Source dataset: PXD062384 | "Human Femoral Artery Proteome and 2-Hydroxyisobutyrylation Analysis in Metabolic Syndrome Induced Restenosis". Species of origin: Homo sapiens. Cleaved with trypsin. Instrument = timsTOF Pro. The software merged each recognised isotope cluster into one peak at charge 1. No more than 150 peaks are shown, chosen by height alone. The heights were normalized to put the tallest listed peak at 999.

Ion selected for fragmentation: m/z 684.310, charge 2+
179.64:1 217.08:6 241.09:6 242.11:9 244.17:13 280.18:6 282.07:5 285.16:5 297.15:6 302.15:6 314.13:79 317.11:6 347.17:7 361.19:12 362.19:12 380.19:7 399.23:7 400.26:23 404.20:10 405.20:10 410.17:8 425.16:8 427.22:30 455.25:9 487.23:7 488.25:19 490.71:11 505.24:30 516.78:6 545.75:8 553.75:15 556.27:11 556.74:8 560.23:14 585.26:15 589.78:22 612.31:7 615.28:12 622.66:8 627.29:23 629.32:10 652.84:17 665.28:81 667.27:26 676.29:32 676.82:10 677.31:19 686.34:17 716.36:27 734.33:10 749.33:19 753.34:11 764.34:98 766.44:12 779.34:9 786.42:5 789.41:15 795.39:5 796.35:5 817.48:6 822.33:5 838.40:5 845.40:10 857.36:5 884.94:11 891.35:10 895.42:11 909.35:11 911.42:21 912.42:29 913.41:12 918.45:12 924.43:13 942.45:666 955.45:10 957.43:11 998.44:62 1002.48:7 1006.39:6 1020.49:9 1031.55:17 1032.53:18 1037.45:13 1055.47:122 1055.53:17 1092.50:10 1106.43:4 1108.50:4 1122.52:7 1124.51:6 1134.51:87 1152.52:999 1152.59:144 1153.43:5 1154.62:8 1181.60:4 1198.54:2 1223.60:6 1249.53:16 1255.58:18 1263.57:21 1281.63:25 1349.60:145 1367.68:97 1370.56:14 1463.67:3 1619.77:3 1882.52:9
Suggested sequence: NTPGSFVC[Carbamidomethyl]TC[Carbamidomethyl]PK (high, 99%)
PTMs: carbamidomethylation on C8 and carbamidomethylation on C10
Formula: C57H90N16O19S2
Monoisotopic mass: 1366.6010 Da
Share of listed intensity explained: 43%
Cleavages seen: 10 of 11
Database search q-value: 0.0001
Organism: Homo sapiens
Measured neutral mass: 1366.605 Da
Fragment annotation:
| m/z | ion |
|---|---|
| 244.17 | y(2) |
| 404.20 | y(3) |
| 505.24 | y(4) |
| 665.28 | y(5) |
| 764.34 | y(6) |
| 911.42 | y(7) |
| 998.44 | y(8) |
| 1055.47 | y(9) |
| 1152.52 | y(10) |
| 627.29 | y(11)(2+) |
| 487.23 | y(4)-H2O |
| 1037.45 | y(9)-H2O |
| 1134.51 | y(10)-H2O |
| 242.11 | PGS internal |
| 488.25 | PGSFV internal |